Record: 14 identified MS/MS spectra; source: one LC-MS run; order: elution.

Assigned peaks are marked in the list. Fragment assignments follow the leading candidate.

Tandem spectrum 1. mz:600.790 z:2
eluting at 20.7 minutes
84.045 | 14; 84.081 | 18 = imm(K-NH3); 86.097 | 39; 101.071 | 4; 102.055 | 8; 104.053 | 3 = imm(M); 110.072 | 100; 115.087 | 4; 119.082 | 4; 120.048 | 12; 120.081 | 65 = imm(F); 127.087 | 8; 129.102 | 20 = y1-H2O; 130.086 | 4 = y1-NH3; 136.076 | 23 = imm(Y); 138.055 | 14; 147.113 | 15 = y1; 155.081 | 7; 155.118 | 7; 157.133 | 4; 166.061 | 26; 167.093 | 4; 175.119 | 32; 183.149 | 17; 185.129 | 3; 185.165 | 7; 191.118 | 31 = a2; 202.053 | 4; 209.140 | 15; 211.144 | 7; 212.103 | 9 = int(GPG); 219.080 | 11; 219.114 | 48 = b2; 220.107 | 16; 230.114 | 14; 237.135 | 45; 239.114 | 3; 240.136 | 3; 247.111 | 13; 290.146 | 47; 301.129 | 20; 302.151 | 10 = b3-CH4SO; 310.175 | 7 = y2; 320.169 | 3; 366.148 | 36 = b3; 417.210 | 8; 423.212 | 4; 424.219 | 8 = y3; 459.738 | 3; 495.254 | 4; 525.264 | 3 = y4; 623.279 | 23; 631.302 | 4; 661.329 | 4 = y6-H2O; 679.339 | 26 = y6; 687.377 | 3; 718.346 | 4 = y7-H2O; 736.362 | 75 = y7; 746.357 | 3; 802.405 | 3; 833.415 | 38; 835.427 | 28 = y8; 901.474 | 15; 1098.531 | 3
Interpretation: FAM[+15.9949]VGPGTNYK (secure)

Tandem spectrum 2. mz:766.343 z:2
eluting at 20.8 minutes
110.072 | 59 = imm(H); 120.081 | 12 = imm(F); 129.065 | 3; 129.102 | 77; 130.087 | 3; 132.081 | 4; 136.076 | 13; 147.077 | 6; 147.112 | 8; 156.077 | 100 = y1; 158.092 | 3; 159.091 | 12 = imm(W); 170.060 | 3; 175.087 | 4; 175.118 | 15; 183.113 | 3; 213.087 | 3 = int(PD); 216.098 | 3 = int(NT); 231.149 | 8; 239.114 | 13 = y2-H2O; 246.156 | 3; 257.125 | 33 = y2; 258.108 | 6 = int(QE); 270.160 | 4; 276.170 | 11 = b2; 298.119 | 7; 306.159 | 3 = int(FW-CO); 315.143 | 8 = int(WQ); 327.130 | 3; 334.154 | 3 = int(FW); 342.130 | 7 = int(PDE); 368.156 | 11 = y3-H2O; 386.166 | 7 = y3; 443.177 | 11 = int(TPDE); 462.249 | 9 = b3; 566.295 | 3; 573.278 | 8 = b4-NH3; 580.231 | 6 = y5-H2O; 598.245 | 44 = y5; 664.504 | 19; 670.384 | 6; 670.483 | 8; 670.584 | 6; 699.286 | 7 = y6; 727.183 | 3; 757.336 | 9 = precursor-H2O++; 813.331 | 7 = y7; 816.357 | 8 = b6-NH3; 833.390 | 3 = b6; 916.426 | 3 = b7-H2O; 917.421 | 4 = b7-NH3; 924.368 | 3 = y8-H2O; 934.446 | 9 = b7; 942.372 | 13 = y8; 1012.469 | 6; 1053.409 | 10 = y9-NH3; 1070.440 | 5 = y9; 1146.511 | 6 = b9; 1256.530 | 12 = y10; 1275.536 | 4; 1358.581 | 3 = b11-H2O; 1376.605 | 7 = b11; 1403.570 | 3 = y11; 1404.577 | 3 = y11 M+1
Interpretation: KFWQENTPDETH (secure)

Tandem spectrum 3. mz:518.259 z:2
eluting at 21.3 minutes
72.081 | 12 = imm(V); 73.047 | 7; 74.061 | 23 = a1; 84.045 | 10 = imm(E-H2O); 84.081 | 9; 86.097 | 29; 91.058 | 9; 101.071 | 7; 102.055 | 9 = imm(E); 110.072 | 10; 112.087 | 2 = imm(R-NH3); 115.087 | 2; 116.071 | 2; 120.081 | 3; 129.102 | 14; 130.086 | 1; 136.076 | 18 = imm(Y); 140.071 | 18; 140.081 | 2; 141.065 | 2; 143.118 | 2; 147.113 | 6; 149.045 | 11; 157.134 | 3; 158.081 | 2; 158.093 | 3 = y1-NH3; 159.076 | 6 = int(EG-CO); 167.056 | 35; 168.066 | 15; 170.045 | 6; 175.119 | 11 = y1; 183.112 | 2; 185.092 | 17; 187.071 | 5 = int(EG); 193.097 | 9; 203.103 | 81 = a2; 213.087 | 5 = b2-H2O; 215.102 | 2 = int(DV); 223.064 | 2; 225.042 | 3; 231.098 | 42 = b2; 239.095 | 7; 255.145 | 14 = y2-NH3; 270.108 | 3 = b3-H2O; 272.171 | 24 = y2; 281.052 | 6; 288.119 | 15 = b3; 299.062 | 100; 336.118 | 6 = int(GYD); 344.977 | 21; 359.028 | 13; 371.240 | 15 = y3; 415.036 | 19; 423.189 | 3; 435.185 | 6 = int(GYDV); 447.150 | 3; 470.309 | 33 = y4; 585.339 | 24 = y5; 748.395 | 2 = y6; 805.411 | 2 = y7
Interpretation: TEGYDVVPR (secure)

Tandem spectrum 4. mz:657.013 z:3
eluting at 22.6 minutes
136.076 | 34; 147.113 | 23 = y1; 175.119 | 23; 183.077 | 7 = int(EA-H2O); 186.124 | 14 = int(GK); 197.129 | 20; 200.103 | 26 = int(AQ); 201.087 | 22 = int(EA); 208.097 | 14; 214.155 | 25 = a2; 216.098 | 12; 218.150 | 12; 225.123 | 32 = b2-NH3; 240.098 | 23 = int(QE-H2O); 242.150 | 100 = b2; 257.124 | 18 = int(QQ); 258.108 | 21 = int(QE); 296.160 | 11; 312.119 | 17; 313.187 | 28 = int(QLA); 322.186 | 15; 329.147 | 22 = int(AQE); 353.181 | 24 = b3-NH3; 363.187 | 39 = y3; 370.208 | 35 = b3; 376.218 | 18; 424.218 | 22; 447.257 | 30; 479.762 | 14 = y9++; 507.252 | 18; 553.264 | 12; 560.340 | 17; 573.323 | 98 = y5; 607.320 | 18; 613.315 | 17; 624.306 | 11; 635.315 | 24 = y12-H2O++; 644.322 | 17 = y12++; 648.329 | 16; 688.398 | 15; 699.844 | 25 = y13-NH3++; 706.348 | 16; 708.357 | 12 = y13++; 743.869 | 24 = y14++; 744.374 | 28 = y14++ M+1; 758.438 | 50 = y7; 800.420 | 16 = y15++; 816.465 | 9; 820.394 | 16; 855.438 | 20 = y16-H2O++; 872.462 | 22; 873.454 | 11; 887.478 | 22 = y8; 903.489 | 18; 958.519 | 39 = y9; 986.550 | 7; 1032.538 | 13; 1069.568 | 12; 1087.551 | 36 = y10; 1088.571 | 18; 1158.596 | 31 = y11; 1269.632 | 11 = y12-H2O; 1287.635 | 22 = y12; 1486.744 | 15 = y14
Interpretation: IQQLAQEAEAEGKPISEK (secure)

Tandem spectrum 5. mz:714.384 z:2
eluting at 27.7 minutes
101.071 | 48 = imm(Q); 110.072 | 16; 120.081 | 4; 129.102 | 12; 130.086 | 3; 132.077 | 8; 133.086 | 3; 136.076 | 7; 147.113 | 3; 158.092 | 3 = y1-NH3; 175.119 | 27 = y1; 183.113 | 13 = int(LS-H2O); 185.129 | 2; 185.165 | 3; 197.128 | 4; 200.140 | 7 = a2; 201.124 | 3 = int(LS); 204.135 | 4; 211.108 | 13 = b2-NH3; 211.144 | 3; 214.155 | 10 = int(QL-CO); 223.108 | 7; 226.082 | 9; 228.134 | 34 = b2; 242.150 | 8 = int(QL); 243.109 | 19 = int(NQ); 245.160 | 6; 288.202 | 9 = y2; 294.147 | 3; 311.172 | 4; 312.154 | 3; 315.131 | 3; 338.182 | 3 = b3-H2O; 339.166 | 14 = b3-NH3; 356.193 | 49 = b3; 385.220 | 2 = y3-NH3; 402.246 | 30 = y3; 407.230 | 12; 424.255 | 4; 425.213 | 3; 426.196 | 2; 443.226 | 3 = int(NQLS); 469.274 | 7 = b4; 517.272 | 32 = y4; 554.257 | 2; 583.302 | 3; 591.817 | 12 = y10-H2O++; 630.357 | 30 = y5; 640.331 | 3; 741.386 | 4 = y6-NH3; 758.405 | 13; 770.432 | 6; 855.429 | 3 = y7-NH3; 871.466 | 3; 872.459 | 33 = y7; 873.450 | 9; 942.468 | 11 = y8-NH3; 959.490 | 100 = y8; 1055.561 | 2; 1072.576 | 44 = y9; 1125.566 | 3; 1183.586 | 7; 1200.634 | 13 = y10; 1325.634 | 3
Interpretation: LNQLSNQIDNLR (secure)

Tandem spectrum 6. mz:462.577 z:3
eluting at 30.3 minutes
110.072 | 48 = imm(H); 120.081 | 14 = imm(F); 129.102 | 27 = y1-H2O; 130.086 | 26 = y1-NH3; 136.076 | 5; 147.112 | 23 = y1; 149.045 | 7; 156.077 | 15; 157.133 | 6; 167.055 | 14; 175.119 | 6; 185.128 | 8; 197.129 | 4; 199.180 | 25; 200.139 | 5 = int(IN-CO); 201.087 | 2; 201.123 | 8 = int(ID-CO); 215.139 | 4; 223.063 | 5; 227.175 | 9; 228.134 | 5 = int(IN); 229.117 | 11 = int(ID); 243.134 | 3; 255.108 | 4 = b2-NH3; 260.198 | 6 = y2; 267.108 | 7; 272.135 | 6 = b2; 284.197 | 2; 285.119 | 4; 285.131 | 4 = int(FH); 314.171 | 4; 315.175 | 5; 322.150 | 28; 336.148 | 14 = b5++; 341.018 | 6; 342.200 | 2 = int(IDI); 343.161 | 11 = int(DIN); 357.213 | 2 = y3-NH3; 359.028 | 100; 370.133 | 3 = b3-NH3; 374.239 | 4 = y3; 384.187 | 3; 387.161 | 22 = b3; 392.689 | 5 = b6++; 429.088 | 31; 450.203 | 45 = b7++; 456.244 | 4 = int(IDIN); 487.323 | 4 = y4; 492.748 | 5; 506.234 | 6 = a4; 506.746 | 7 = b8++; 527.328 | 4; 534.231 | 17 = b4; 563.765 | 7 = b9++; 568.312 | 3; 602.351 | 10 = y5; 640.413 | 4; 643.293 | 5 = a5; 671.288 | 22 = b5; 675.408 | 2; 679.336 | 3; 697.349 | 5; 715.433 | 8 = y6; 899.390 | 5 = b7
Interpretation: DRDFHIDINIK (secure)

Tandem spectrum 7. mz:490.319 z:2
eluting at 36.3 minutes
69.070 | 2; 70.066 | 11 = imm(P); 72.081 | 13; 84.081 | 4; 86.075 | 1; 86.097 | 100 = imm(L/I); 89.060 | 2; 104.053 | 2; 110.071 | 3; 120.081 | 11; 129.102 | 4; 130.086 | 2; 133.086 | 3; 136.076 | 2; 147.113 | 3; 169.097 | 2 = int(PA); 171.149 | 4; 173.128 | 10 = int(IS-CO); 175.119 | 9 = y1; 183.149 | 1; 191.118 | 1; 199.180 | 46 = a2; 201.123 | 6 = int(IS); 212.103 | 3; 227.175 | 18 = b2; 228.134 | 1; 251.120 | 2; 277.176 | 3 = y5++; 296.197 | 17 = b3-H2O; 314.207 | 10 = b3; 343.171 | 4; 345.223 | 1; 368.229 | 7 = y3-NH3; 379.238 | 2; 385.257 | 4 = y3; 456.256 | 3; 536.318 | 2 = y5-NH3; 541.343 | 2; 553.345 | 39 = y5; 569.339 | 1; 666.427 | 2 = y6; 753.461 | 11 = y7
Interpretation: IISLPAPLR (secure)

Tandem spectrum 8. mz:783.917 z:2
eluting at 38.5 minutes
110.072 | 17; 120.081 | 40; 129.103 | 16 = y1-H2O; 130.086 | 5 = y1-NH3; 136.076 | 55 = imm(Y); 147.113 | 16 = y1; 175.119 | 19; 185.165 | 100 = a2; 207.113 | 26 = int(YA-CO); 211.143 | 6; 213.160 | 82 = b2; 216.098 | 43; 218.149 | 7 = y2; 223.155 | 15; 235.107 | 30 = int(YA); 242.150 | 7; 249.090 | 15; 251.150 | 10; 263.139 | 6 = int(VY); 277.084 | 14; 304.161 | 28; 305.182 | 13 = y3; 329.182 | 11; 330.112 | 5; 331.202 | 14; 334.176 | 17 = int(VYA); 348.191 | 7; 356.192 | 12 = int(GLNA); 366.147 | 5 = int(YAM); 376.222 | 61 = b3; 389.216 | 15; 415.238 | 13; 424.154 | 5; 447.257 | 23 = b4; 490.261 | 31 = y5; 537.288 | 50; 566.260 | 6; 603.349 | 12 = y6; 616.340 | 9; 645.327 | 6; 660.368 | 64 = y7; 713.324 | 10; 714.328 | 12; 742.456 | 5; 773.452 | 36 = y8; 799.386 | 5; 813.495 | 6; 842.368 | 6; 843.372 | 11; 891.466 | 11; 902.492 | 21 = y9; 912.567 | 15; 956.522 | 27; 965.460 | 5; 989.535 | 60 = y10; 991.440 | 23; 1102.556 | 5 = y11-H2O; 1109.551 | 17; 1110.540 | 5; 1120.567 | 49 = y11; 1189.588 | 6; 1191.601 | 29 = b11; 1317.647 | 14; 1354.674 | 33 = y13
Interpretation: IVYAMSELGLNASAK (secure)

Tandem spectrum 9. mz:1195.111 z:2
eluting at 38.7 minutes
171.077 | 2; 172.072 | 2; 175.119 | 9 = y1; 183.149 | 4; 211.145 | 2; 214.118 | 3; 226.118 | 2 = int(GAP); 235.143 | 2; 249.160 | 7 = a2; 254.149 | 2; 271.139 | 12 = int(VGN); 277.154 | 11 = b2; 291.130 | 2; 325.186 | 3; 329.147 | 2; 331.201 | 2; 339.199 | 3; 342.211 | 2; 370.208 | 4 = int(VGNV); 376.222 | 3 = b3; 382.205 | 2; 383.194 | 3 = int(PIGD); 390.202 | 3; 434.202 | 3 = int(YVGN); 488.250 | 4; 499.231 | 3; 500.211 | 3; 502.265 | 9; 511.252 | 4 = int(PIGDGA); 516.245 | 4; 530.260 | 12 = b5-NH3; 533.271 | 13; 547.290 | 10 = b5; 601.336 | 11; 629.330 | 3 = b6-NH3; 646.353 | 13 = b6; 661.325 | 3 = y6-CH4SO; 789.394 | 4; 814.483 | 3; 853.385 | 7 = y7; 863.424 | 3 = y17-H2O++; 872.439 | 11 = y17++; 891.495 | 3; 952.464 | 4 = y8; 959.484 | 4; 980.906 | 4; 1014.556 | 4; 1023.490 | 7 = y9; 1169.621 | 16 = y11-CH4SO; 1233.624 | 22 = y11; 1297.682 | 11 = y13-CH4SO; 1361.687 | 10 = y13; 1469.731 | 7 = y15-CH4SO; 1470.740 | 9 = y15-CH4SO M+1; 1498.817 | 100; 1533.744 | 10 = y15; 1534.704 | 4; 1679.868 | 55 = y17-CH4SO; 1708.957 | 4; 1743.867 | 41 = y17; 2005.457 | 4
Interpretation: IYVGNVPIGDGAPIAVQSM[+15.9949]TNTR (secure)

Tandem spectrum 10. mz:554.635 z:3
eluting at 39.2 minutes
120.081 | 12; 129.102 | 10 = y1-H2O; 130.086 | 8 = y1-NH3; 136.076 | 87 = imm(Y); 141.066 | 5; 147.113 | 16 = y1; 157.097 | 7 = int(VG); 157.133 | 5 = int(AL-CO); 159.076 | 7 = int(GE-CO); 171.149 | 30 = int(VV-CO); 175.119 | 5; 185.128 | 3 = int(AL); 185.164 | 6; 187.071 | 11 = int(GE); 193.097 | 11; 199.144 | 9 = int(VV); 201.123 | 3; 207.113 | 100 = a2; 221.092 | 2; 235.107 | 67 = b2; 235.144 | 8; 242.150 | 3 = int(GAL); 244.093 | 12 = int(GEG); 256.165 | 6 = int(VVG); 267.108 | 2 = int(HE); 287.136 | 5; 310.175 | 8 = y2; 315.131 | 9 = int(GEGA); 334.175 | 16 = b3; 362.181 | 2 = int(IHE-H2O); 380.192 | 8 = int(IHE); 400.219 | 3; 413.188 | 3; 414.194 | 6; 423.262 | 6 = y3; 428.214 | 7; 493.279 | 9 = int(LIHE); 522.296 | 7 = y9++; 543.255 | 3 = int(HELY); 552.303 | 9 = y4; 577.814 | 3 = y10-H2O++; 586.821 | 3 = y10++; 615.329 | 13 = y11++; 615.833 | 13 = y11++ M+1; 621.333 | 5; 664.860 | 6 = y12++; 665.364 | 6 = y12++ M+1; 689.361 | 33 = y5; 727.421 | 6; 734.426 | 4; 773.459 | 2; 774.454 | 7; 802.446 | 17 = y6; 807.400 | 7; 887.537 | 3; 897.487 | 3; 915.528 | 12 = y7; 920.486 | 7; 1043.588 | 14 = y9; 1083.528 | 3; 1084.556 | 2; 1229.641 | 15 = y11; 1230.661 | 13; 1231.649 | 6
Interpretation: AYVVGEGALIHELYK (secure)

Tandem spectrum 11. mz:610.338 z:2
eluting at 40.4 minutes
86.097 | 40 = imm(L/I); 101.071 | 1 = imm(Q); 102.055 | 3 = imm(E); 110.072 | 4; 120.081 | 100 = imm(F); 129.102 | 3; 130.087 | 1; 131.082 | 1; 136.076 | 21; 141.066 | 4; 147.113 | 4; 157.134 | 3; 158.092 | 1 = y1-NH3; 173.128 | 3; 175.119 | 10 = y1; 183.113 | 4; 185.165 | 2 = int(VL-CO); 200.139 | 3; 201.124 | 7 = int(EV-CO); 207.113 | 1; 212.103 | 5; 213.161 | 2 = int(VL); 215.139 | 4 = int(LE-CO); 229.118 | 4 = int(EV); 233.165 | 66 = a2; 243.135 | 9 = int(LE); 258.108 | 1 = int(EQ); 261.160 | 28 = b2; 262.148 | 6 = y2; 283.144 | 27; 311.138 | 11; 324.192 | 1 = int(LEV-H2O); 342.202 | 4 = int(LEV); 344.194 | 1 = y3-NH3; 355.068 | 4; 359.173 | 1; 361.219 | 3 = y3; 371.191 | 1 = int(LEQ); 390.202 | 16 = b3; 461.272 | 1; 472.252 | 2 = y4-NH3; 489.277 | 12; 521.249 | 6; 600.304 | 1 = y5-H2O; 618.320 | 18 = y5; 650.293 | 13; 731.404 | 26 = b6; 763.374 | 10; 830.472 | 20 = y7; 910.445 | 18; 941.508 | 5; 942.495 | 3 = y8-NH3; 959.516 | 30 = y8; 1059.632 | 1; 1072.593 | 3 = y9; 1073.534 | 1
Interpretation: FLEVLEQVSR (secure)

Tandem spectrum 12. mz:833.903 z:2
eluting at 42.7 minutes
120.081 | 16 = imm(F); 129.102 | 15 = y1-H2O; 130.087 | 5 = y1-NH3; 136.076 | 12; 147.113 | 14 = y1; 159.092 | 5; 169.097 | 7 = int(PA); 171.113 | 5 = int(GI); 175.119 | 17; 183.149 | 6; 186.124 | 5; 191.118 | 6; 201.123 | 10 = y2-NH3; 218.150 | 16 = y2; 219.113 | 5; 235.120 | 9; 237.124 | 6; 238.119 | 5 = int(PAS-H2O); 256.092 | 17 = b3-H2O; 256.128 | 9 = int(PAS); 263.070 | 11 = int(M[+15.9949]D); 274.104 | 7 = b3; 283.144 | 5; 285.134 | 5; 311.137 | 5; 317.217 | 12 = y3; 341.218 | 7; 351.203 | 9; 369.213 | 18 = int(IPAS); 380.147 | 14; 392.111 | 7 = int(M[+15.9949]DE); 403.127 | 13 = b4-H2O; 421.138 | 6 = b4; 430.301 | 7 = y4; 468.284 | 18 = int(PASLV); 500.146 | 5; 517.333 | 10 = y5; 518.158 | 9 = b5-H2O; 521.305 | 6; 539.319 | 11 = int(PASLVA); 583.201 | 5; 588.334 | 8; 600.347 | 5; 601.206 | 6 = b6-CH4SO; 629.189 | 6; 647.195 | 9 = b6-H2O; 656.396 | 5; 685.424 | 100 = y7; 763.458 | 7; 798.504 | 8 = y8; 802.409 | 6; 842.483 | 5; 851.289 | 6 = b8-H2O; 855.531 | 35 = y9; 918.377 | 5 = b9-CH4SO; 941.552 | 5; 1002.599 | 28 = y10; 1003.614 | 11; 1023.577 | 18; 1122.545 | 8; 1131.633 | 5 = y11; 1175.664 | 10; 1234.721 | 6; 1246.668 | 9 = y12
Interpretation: DGTM[+15.9949]DEFGIPASLVAK (secure)

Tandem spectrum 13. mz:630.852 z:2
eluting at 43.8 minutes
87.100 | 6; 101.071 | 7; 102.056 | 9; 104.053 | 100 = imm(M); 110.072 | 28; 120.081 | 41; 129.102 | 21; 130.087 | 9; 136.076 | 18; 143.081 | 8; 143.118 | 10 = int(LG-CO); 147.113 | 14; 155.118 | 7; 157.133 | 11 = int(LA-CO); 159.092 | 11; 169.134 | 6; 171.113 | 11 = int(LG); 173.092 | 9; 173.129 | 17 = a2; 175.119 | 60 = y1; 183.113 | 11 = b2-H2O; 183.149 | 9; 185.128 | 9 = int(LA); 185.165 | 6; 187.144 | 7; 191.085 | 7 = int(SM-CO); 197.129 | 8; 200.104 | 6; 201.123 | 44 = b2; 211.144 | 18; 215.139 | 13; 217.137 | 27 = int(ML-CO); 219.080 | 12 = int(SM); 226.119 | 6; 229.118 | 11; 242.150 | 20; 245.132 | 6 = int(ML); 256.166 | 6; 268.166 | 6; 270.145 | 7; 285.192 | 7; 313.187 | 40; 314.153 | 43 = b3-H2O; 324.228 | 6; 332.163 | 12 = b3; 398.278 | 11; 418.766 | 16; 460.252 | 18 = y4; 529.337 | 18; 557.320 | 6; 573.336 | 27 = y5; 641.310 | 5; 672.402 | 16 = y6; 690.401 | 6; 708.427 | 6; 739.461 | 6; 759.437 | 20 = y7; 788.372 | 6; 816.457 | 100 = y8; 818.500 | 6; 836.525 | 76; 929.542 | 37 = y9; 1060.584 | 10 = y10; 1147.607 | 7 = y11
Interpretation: LSMLGSVLAVDR (secure)

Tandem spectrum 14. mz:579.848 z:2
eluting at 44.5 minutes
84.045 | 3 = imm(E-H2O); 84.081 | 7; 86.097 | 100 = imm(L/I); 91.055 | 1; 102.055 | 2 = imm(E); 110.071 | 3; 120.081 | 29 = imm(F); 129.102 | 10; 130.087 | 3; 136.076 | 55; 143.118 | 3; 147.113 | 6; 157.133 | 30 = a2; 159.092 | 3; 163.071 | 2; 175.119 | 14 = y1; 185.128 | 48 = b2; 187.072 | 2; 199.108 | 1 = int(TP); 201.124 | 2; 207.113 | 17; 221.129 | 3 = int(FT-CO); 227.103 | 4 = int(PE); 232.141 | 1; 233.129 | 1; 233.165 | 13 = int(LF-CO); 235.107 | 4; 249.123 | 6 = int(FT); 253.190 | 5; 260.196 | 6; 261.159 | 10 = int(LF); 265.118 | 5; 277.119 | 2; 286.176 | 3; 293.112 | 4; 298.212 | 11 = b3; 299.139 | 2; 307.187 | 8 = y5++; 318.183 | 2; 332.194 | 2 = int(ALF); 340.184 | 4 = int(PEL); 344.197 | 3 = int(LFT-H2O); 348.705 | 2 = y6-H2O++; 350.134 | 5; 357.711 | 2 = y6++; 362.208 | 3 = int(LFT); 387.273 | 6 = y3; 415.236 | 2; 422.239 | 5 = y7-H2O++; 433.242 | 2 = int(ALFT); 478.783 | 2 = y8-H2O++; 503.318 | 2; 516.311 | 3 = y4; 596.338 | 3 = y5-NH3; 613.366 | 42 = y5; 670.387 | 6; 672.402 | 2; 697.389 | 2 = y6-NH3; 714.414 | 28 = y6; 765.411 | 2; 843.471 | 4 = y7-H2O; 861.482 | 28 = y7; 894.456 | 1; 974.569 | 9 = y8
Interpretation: LALFTPELVR (secure)

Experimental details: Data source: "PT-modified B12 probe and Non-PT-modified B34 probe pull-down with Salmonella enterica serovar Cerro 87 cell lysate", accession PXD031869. Sampled organism(s): Salmonella enterica subsp. enterica serovar Cerro. Sample conditions: strain: Cerro 87; material: cell lysate pull-down; medium: LB; treatment: PT-modified DNA probe B12 pull-down. The sample was digested using trypsin. These spectra were measured on Q Exactive.